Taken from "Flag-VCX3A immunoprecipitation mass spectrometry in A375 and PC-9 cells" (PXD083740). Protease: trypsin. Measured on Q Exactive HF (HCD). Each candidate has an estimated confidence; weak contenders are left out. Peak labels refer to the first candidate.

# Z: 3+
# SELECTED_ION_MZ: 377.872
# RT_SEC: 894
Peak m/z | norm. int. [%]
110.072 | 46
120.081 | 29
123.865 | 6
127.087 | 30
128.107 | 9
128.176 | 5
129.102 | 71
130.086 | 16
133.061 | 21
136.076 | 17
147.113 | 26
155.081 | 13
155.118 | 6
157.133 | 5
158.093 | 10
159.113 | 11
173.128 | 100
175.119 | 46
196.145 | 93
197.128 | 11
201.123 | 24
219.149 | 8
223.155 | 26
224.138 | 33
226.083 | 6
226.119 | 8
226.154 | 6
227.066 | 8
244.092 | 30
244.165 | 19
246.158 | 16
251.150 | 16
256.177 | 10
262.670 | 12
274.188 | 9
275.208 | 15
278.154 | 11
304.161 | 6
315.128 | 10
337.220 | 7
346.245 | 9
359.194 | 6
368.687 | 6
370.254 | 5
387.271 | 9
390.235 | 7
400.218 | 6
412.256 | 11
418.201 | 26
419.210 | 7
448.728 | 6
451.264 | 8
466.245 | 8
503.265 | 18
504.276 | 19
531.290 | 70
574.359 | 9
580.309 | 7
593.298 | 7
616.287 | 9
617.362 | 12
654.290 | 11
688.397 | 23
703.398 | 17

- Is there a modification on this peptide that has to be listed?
  No modification to report.

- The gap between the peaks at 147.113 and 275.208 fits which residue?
  The residue matching the gap of 128.095 is lysine (K), residue mass 128.095.

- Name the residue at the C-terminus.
  Residue: lysine (K).

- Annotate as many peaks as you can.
  - y1, 147.113
- y2, 275.208
- y3, 390.235
- y4, 504.276
- y5, 617.362
- y6, 688.397
- y8++, 466.245
- b2, 201.123
- y1-H2O, 129.102
- y1-NH3, 130.086
- y7-NH3++, 400.218
- a2, 173.128
- DQA internal, 315.128

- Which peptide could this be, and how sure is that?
  SLDQAINDKK
Match confidence: 99%
Lower-ranked matches: -